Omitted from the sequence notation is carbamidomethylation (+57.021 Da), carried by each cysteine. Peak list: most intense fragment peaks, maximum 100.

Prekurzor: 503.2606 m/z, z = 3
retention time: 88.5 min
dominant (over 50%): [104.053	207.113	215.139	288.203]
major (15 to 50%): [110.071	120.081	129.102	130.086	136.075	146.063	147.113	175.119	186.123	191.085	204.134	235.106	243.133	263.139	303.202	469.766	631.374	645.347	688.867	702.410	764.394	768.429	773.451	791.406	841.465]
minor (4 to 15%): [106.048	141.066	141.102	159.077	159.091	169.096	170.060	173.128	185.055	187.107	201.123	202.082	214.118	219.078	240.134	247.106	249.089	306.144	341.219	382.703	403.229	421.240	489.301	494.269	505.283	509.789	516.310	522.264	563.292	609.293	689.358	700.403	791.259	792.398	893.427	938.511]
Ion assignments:
| m/z | ion |
|---|---|
| 147.11 | y1 |
| 204.13 | y2 |
| 303.20 | y3 |
| 631.37 | y7 |
| 768.43 | y8 |
| 509.79 | y10^2 |
| 645.35 | y13^2 |
| 688.87 | y14^2 |
| 219.08 | b2 |
| 129.10 | y1-18 |
| 130.09 | y1-17 |
| 186.12 | y2-18 |
| 187.11 | y2-17 |
| 191.09 | a2 |
| 104.05 | immonium M |
| 110.07 | immonium H |
Possible identities:
#1 MSGVDHIHAGTVVGK | secure, 99%
PTMs: none; Share of listed intensity explained: 36%; Stretches of unproven order: G3-D5, H6-I7, A9-V12

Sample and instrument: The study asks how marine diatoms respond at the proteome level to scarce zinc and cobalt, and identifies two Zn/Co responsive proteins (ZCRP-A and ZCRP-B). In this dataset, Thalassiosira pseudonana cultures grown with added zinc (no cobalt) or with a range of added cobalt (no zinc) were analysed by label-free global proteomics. Conditions of this sample: organism: Thalassiosira pseudonana; strain: CCMP1335; material: whole cells; treatment: zinc added (no cobalt); time: log phase; medium: EDTA-buffered trace metal seawater medium. Protease used: trypsin. Spectra were acquired on Q Exactive.